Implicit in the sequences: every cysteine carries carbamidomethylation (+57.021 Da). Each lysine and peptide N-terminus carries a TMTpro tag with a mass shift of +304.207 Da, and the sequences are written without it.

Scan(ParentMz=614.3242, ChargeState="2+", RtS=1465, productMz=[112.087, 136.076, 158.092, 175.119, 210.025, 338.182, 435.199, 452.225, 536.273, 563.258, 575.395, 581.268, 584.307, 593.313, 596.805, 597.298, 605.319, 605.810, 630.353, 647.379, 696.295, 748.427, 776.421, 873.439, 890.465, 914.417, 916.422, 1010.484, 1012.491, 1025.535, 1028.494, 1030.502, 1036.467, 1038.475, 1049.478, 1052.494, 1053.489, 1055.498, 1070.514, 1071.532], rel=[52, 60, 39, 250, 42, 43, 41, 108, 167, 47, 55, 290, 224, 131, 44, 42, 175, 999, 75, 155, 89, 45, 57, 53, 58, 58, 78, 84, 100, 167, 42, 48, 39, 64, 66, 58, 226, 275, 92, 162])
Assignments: 175.12: y1 +R; 338.18: y2 +Y; 452.23: y3 +N; 581.27: y4 +E; 696.30: y5 +D; 647.38: b3 +ARD; 776.42: b4 +E; 890.47: b5 +N; 158.09: y1-NH3; 435.20: y3-NH3; 563.26: y4-H2O; 630.35: b3-NH3; 873.44: b5-NH3; 748.43: a4; 605.32: prec-H2O++; 605.81: prec-NH3++; 112.09: immonium R-NH3; 136.08: immonium Y
Top candidate: ARDENYR
P(correct): 0.99
Species: Mus musculus
Neutral mass: 1226.634 Da

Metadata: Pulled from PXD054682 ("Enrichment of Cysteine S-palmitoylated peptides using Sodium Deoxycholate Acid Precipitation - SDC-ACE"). The study's record names Acyrthosiphon pisum and Mus musculus. Conditions of this sample: material: tissue membrane protein fraction (pooled TMT mix of six tissues); tmt channels: kidney, heart, brain, liver, brown adipose tissue, white adipose tissue (2 replicates each), tissue mixture; extract: SDC-ACE enriched de-palmitoylated peptides; method: TMTpro labelling, high pH RP fractionation, Orbitrap Exploris 480, HCD; fraction: high pH fraction 05. Proteolysis was carried out with trypsin. Fragmentation was carried out by HCD.